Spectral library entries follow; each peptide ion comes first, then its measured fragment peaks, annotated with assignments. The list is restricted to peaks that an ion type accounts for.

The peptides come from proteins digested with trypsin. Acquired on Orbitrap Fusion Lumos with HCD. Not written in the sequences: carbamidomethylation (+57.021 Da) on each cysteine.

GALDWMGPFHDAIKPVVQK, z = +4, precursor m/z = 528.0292
110.07 <6.2%> = immonium H
120.08 <47.0%> = immonium F
129.07 <15.0%> = b2
129.10 <48.2%> = y1-H2O
130.09 <8.5%> = y1-NH3
147.11 <17.2%> = y1
157.13 <12.6%> = internal AL-CO
159.09 <50.1%> = immonium W
169.13 <7.3%> = internal PV-CO
185.13 <4.8%> = internal AL
197.13 <11.4%> = internal PV
200.14 <8.7%> = internal VQ-CO
201.12 <25.4%> = internal LD-CO
228.14 <9.7%> = internal VQ
229.12 <25.3%> = internal LD
242.15 <10.8%> = b3
257.16 <5.0%> = y2-H2O
258.15 <8.5%> = y2-NH3
274.12 <42.4%> = internal DW-CO
275.17 <10.4%> = y2
285.69 <10.4%> = y5++
290.13 <10.9%> = internal WM-CO
300.16 <4.2%> = internal ALD
302.11 <44.1%> = internal DW
318.13 <4.7%> = internal WM
357.18 <8.4%> = b4
374.24 <9.8%> = y3
415.20 <11.5%> = internal LDW
460.27 <8.3%> = y12+++
460.60 <8.5%> = y12+++ M+1
479.28 <17.5%> = y13+++
522.96 <13.1%> = y14+++
567.84 <12.5%> = y10++
570.36 <37.4%> = y5
584.98 <8.7%> = y15+++
623.33 <10.4%> = y16+++
641.37 <4.2%> = y11++
641.87 <5.4%> = y11++ M+1
689.90 <26.1%> = y12++
698.46 <9.1%> = y6
709.40 <6.0%> = y13-H2O++
709.91 <6.5%> = y13-H2O++ M+1
710.41 <6.7%> = y13-H2O++ M+2
718.41 <100.0%> = y13++
783.93 <64.3%> = y14++
876.97 <10.8%> = y15++
882.58 <5.9%> = y8
934.48 <7.3%> = y16++
997.61 <7.0%> = y9
Chance of being right: 0.99

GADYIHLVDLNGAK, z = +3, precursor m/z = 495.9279
101.07 <100.0%> = a2
110.07 <37.5%> = immonium H
129.07 <42.4%> = b2
129.10 <34.1%> = y1-H2O
130.09 <10.9%> = y1-NH3
136.08 <31.2%> = immonium Y
147.11 <22.5%> = y1
159.08 <5.5%> = internal AD-CO
185.17 <8.4%> = internal LV-CO
187.07 <7.5%> = internal AD
200.14 <3.3%> = y2-H2O
201.12 <28.1%> = y2-NH3
213.16 <3.9%> = internal LV
218.15 <6.0%> = y2
223.16 <8.8%> = internal IH-CO
228.14 <3.1%> = internal LN
229.12 <8.0%> = internal DL
244.09 <16.6%> = b3
251.10 <30.0%> = internal DY-CO
251.15 <29.7%> = internal IH
275.17 <10.8%> = y3
279.10 <19.9%> = internal DY
364.24 <7.2%> = internal IHL
372.19 <3.1%> = y4-NH3
389.22 <9.7%> = y4
392.18 <2.8%> = internal DYI
414.22 <10.6%> = internal YIH
465.25 <3.9%> = internal HLVD
483.77 <83.9%> = y9++
502.30 <19.3%> = y5
527.30 <3.6%> = internal YIHL
529.24 <23.1%> = internal DYIH
540.32 <23.6%> = y10++
613.34 <3.6%> = y11-NH3++
617.33 <28.2%> = y6
621.85 <24.0%> = y11++
670.36 <7.3%> = y12-H2O++
670.85 <10.0%> = y12-NH3++
679.36 <86.7%> = y12++
716.40 <47.9%> = y7
829.48 <56.2%> = y8
966.54 <32.6%> = y9
1079.63 <2.8%> = y10
Chance of being right: 0.99